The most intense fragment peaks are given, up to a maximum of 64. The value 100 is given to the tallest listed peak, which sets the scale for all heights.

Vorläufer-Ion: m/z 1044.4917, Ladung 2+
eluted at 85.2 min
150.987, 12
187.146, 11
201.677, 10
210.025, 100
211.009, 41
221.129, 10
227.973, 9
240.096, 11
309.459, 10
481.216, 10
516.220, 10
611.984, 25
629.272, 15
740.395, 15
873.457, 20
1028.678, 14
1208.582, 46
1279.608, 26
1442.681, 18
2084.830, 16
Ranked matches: {"QQNQFYAPENQPISMHR": "90%"}
Calculated monoisotopic mass: 2086.9643 Da | Share of listed intensity explained: 33% | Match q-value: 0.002
Assigned peaks:
150.987, 12 = ?
187.146, 11 = ?
201.677, 10 = ?
210.025, 100 = ?
211.009, 41 = ?
221.129, 10 = ?
227.973, 9 = ?
240.096, 11 = b2-NH3
309.459, 10 = ?
481.216, 10 = b4-H2O
516.220, 10 = ?
611.984, 25 = ?
629.272, 15 = b5-NH3
740.395, 15 = y6
873.457, 20 = ?
1028.678, 14 = ?
1208.582, 46 = y10
1279.608, 26 = y11
1442.681, 18 = y12
2084.830, 16 = ?

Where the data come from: Organisms in this study: Leishmania tarentolae and Trypanosoma cruzi cruzi. The proteins underwent trypsin digestion. The experiment used Q Exactive as its mass spectrometer.